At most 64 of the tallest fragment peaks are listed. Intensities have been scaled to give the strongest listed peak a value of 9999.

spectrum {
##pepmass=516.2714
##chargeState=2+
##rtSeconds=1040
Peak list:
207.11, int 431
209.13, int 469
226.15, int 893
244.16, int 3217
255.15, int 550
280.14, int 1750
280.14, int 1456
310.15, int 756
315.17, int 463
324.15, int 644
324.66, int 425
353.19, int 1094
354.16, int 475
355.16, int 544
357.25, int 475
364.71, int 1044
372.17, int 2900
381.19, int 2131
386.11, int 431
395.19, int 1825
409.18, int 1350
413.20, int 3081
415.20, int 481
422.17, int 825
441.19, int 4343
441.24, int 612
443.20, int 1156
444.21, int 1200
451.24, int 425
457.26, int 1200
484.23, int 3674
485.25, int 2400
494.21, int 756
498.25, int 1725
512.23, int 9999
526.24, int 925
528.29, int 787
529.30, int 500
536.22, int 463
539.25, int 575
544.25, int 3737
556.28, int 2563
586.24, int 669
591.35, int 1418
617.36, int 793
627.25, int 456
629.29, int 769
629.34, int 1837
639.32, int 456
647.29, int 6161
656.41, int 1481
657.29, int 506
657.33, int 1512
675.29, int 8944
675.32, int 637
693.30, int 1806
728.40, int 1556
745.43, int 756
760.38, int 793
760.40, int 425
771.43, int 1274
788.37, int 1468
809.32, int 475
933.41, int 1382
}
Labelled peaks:
512.23 b5
675.29 b6
647.29 a6
441.19 b4
484.23 a5
244.16 y2
413.20 a4
372.17 internal HAY
485.25 internal HAYI
381.19 internal TAHA
788.37 b7
591.35 y5
443.20 internal AHAY
364.71 y6^2
226.15 y2-H2O
760.38 a7
310.15 internal TAH
494.21 b5-H2O
357.25 y3
Best hit: MTAHAYIPK
Conf.: 0.98
Formula: C47H74N12O12S | Calculated monoisotopic mass: 1030.5270 Da | Explained intensity: 55% | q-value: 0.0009

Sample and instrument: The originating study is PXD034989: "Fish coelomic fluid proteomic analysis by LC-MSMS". The digest was prepared with trypsin. Analysis was carried out on timsTOF Pro.